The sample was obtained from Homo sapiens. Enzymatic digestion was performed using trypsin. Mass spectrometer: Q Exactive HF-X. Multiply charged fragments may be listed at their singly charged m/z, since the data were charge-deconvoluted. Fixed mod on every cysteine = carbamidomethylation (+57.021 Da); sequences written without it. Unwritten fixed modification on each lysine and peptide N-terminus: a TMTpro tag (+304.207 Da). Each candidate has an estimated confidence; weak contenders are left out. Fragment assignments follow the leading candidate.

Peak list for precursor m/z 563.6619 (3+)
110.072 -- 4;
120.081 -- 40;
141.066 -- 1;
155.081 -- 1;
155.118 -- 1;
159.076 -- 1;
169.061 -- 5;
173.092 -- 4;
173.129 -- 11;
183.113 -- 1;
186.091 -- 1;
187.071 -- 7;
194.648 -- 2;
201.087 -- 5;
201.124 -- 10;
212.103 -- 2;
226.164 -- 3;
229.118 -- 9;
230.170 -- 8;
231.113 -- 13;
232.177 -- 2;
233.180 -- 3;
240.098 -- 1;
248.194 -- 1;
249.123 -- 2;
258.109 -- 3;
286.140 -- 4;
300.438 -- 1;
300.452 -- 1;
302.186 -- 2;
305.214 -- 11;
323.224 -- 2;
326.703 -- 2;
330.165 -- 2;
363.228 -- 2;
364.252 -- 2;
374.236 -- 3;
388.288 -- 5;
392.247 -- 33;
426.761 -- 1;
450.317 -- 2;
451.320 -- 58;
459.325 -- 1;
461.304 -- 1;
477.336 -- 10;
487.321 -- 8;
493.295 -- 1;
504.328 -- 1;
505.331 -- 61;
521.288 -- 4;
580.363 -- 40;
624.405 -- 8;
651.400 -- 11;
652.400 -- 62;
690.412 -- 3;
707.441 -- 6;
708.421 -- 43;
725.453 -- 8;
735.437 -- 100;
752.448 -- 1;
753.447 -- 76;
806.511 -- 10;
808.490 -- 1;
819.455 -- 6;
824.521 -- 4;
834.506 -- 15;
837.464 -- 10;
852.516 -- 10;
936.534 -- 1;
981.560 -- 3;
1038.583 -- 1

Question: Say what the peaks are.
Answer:
  120.081 imm F
  159.076 internal-EG-CO
  169.061 internal-EG-H2O
  173.092 internal-AE-CO
  173.129 internal-TV-CO
  183.113 internal-TV-H2O
  187.071 internal-EG
  201.087 internal-AE
  201.124 internal-TV
  226.164 y1++
  229.118 internal-VE
  231.113 internal-FT-H2O
  240.098 internal-EGA-H2O
  249.123 internal-FT
  258.109 internal-EGA
  286.140 internal-VEG
  305.214 whole tag
  330.165 internal-TVE
  364.252 a1+
  392.247 b1+
  451.320 y1+
  477.336 a2+
  487.321 b2-H2O+
  505.331 b2+
  580.363 y2+
  624.405 a3+
  651.400 y3+
  652.400 b3+
  690.412 y4-H2O+
  708.421 y4+
  725.453 a4+
  735.437 b4-H2O+
  753.447 b4+
  819.455 y5-H2O+
  824.521 a5+
  834.506 b5-H2O+
  837.464 y5+
  852.516 b5+
  936.534 y6+
  981.560 b6+
  1038.583 b7+

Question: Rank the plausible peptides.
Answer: SIFTVEGAEK
Confidence: 99%
Alternative assignments: none found